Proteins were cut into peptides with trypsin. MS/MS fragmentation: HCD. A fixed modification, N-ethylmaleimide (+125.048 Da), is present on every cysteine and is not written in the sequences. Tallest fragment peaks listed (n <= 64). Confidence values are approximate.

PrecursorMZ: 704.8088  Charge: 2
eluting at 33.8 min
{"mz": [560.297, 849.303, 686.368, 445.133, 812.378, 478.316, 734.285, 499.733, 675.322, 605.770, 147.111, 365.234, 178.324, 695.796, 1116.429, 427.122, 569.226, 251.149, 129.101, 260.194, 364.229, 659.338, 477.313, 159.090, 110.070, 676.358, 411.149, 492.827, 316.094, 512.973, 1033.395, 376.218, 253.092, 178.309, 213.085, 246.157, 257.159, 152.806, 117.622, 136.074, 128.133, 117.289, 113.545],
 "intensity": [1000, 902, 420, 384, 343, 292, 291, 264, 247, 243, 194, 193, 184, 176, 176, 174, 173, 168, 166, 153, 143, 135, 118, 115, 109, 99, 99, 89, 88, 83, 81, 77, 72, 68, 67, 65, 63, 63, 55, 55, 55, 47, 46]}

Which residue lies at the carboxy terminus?
K (lysine).

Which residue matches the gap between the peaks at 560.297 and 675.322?
The observed gap, 115.025, agrees with the residue mass of aspartate (D), 115.027.

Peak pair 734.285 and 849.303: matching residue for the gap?
Difference 115.018, in line with aspartate (D) (residue mass 115.027).

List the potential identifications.
[Gln->pyro-Glu]-QSPDWHDPSTQK
Conf.: firm, 99%
Lower-ranked matches: none

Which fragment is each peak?
ion	m/z
y1	147.11
y3	376.22
y5	560.30
y6	675.32
y7	812.38
y8^2+	499.73
y10^2+	605.77
b4	411.15
b6	734.29
b7	849.30
b9	1033.40
y1-H2O	129.10
y2-H2O	257.16
b10-H2O	1116.43
parent-H2O^2+	695.80
int. PD	213.09
int. HD	253.09
imm H	110.07
imm W	159.09

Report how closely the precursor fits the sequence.
m/z (calc) = 704.8100; error = -1.7 ppm.

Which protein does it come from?
Putative ATP-binding cassette ABC transporter (FGENESH: predicted gene_6.318, A0A0K3CG85, Rhodotorula toruloides), residues 112 to 123 (not unique: other genes encoding it, 1).

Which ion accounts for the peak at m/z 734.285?
The signal at m/z 734.285 is annotated b6: the first 6 residues (QSPDWH), charge 1+.

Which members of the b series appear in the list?
b4, b6, b7 and b9.